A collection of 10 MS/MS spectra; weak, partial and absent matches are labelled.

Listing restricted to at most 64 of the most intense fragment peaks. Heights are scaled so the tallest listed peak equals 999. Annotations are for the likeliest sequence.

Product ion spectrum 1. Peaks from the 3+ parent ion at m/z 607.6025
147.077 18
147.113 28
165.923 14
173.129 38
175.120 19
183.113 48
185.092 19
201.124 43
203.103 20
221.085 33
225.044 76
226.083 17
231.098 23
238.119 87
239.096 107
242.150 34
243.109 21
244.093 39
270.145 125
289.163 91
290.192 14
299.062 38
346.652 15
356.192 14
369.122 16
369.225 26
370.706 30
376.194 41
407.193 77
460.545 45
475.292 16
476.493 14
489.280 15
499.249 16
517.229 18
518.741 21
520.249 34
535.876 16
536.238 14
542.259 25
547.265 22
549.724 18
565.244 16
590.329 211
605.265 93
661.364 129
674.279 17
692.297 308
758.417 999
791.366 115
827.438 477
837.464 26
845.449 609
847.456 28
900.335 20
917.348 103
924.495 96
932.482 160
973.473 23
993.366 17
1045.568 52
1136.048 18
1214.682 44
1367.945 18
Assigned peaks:
* 175.120 = y1
* 203.103 = a2
* 231.098 = b2
* 289.163 = y2
* 346.652 = y7++
* 605.265 = y6
* 692.297 = y7
* 791.366 = y8
* 917.348 = b9
Top hit: TEDGSPSNELVSGGSDNR 0.90
Modified residues: none
Mass error: +2.0 ppm
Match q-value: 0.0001
Measured neutral mass: 1819.786 Da
Stretches of unproven order: T1-E2, D3-E9, G13-D16

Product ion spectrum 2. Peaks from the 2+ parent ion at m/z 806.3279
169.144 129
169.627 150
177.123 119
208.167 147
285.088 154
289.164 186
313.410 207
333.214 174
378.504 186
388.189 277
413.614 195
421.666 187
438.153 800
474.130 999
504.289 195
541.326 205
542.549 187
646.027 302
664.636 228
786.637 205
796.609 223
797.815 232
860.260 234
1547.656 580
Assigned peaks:
* 289.164 = y2
* 438.153 = b8-NH3++
* 797.815 = parent-NH3++
Top hit: SSMNSHM[Oxidation]TQSTDNR 0.45 / SSM[Oxidation]NSHMTQSTDNR 0.15 / something else 0.40
The site of the modification is ambiguous.
Measured neutral mass: 1610.641 Da

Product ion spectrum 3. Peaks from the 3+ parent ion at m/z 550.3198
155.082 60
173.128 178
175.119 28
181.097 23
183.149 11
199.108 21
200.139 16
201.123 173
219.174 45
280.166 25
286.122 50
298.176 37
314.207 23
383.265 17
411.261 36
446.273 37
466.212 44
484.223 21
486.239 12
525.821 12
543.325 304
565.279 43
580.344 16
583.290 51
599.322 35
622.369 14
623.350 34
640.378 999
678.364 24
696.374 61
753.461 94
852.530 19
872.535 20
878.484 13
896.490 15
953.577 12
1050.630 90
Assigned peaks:
* 155.082 = internal PG
* 173.128 = a2
* 175.119 = y1
* 181.097 = internal PT-H2O
* 199.108 = internal PT
* 201.123 = b2
* 280.166 = internal PTV-H2O
* 286.122 = internal PGM
* 298.176 = internal PTV
* 314.207 = b3
* 383.265 = a4
* 411.261 = b4
* 446.273 = y4
* 484.223 = internal PGMPT
* 525.821 = y10++
* 543.325 = y5
* 583.290 = internal PGMPTV
* 599.322 = b6
* 622.369 = y6-H2O
* 623.350 = y6-NH3
* 640.378 = y6
* 678.364 = b7-H2O
* 696.374 = b7
* 753.461 = y7
* 852.530 = y8
* 878.484 = b9-H2O
* 896.490 = b9
* 953.577 = y9
* 1050.630 = y10
Top hit: TVIPGMPTVIPPGLTR 0.99
Modified residues: none
Mass error: -0.4 ppm
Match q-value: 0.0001
Measured neutral mass: 1647.938 Da
Stretches of unproven order: T1-V2, G5-M6, G13-T15

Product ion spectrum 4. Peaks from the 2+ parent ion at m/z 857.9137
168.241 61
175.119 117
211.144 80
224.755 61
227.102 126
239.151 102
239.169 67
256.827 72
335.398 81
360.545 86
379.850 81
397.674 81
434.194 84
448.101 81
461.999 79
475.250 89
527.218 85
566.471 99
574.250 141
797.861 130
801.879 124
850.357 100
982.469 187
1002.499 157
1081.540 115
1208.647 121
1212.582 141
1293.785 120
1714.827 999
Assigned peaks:
* 175.119 = y1
* 211.144 = b2
* 982.469 = y9
* 1081.540 = y10
* 1212.582 = y11
* 1714.827 = parent
Top hit: LPEYMVTQESGPAHR 0.90
Modified residues: none
Mass error: -0.9 ppm
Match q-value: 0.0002
Measured neutral mass: 1713.813 Da
Stretches of unproven order: L1-P2, E3-Y4, T7-H14

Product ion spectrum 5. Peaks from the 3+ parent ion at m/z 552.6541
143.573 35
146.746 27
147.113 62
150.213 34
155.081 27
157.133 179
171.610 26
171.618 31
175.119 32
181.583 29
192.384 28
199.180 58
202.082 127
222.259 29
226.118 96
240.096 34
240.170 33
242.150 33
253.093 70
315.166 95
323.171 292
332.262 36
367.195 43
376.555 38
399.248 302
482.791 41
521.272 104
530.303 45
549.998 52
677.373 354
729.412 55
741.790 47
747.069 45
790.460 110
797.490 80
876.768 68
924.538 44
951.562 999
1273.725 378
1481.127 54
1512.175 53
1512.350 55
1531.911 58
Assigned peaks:
* 147.113 = y1
* 155.081 = internal PG
* 157.133 = a2
* 226.118 = internal PQ
* 242.150 = internal LQ
* 323.171 = internal PPGA
* 399.248 = y7++
* 521.272 = internal PTPPGA
* 797.490 = y7
* 951.562 = y9
* 1273.725 = y13
Top hit: ALPTPPGAPGPQAILQK 0.90
Modified residues: none
Mass error: -0.1 ppm
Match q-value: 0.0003
Measured neutral mass: 1654.940 Da
Stretches of unproven order: A1-T4, P5-A8, P9-G10, P11-Q16

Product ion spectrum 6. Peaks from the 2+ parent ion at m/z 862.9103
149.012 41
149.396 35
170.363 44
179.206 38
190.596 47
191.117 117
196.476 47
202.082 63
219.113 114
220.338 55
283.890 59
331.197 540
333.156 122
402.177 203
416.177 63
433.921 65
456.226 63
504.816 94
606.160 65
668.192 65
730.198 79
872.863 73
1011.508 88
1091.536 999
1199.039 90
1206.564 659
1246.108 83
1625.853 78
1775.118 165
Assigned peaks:
* 191.117 = a2
* 202.082 = internal NS
* 219.113 = b2
* 331.197 = y3
* 333.156 = b3
* 402.177 = b4-H2O
* 416.177 = internal NSVD
* 1091.536 = y10
* 1206.564 = y11
Top hit: AFNSVDPTFDNSVPSK 0.90
Modified residues: none
Mass error: +0.4 ppm
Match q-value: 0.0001
Measured neutral mass: 1723.806 Da
Stretches of unproven order: A1-F2, S4-V5, P7-V13, P14-K16

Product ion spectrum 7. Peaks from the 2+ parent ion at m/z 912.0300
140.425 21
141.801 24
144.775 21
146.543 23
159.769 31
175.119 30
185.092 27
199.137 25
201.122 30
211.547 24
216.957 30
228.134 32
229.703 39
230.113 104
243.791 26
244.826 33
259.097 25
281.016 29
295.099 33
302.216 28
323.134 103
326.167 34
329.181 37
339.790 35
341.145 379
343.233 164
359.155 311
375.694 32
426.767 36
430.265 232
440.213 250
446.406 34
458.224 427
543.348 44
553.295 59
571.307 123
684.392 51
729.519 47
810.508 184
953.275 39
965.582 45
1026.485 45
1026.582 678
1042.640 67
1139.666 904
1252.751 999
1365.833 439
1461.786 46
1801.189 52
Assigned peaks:
* 185.092 = internal SP
* 201.122 = internal IS
* 228.134 = internal QV
* 230.113 = internal TQ
* 329.181 = internal TQV
* 341.145 = b3-H2O
* 343.233 = y3
* 359.155 = b3
* 430.265 = y4
* 440.213 = b4-H2O
* 458.224 = b4
* 543.348 = y5
* 553.295 = b5-H2O
* 571.307 = b5
* 684.392 = b6
* 810.508 = y8
* 1026.582 = y10
* 1139.666 = y11
* 1252.751 = y12
* 1365.833 = y13
Top hit: ETQVILLDTPGIISPVK 0.99
Modified residues: none
Mass error: +0.2 ppm
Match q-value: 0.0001
Measured neutral mass: 1822.045 Da
Stretches of unproven order: E1-Q3, D8-T9, P10-I12, P15-K17

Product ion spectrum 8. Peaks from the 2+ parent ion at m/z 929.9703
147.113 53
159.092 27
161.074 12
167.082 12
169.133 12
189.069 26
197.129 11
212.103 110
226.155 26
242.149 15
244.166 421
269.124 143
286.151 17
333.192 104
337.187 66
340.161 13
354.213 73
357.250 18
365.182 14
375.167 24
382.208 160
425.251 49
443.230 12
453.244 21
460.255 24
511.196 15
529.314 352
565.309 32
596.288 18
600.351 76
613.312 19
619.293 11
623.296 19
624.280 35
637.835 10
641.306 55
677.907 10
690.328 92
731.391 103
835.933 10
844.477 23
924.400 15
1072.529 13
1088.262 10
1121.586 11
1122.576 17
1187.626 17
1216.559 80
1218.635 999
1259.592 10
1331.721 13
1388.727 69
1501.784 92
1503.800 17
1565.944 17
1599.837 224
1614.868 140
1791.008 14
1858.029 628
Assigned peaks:
* 147.113 = y1
* 159.092 = immonium W
* 161.074 = a2
* 169.133 = internal PV-CO
* 189.069 = b2
* 197.129 = internal PV
* 212.103 = internal PN
* 269.124 = internal PNG
* 333.192 = y2
* 340.161 = internal APNG
* 375.167 = internal PNY
* 382.208 = internal PNGL
* 511.196 = b6-NH3
* 529.314 = y4
* 600.351 = y5
* 613.312 = a7
* 619.293 = internal PNYIM
* 623.296 = b7-H2O
* 624.280 = b7-NH3
* 641.306 = b7
* 690.328 = internal PNYIMA
* 731.391 = y6
* 835.933 = y15++
* 844.477 = y7
* 1121.586 = y9
* 1218.635 = y10
* 1259.592 = b12
* 1331.721 = y11
* 1599.837 = y14
Top hit: GMAPNGLPNYIMAPVWK 0.99
Modified residues: none
Mass error: -0.5 ppm
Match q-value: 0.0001
Measured neutral mass: 1857.926 Da
Stretches of unproven order: G1-M2, P4-G6, N9-Y10, P14-V15

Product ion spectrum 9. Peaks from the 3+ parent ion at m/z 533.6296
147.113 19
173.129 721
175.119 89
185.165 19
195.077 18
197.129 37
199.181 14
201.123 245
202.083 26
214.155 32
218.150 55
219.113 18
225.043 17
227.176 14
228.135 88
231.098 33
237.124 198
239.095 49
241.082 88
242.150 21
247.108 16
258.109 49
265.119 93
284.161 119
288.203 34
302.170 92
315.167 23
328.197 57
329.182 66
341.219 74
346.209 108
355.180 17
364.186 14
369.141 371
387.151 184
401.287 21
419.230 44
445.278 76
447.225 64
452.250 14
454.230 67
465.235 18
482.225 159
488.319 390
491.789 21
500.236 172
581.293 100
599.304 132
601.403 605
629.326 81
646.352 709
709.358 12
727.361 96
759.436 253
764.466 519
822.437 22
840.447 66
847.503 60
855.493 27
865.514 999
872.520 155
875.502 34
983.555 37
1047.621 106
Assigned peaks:
* 147.113 = y1
* 199.181 = internal LL-CO
* 201.123 = y2-NH3
* 202.083 = internal NS
* 214.155 = internal QI-CO
* 218.150 = y2
* 227.176 = internal LL
* 228.135 = internal VQ
* 231.098 = a2
* 241.082 = b2-H2O
* 242.150 = internal QI
* 258.109 = internal EQ
* 315.167 = y6-NH3++
* 328.197 = y3-H2O
* 329.182 = y3-NH3
* 341.219 = internal QIV
* 346.209 = y3
* 369.141 = b3-H2O
* 387.151 = b3
* 445.278 = y4
* 482.225 = b4-H2O
* 491.789 = y9-H2O++
* 500.236 = b4
* 581.293 = b5-H2O
* 599.304 = b5
* 629.326 = y6-NH3
* 646.352 = y6
* 709.358 = b6-H2O
* 727.361 = b6
* 759.436 = y7
* 822.437 = b7-H2O
* 840.447 = b7
* 855.493 = y8-NH3
* 872.520 = y8
* 983.555 = y9-NH3
Top hit: EEQIVQLLNSVQAK 0.99
Modified residues: none
Mass error: -0.4 ppm
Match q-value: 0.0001
Measured neutral mass: 1597.867 Da
Stretches of unproven order: E1-Q3, N9-S10

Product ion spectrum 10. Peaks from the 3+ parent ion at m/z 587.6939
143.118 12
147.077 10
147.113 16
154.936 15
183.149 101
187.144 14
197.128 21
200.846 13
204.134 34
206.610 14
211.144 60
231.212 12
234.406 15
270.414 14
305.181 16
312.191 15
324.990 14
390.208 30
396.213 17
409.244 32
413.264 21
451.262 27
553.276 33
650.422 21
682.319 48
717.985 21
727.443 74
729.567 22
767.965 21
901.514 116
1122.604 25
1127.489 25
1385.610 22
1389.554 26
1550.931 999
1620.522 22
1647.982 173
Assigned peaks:
* 147.113 = y1
* 183.149 = a2
* 197.128 = internal PV
* 204.134 = y2
* 211.144 = b2
* 305.181 = y3
* 312.191 = internal PTI
* 409.244 = internal PPTI
* 451.262 = y8++
* 650.422 = internal PPTILK
* 727.443 = y13++
* 901.514 = y8
* 1550.931 = y14
* 1647.982 = y15
Top hit: LPPPTILKPVTLWTGK 0.90
Modified residues: none
Mass error: -0.1 ppm
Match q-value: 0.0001
Measured neutral mass: 1760.060 Da
Stretches of unproven order: P4-K8, P9-W13

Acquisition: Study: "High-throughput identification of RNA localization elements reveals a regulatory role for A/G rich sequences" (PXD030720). The sample was sourced from Mus musculus. Cleavage enzyme: trypsin. The peptides were measured on Q Exactive HF. Multiply charged fragments may be listed at their singly charged m/z, since the data were charge-deconvoluted.